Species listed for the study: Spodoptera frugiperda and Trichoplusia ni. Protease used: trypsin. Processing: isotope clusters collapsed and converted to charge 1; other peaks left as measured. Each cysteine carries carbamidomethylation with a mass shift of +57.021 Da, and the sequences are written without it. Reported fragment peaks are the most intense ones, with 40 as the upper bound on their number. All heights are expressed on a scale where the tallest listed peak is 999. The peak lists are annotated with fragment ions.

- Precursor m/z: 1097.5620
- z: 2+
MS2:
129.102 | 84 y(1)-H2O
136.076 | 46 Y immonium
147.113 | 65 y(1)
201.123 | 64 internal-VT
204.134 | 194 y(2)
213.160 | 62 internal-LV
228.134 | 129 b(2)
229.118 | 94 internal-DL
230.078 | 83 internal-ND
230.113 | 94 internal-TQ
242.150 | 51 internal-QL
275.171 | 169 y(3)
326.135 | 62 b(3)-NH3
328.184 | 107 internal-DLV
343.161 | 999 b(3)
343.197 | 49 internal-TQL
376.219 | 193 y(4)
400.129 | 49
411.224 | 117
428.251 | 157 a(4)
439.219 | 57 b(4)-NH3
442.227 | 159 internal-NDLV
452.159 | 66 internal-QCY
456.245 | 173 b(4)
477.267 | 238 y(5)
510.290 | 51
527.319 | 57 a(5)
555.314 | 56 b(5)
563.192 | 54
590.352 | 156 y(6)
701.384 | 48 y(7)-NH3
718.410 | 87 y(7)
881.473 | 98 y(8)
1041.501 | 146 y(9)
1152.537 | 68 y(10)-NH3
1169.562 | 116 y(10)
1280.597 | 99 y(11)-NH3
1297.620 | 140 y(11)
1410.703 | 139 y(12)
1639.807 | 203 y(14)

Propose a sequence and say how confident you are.
1. LNDLVTQLQQCYQLTTAGK | 99%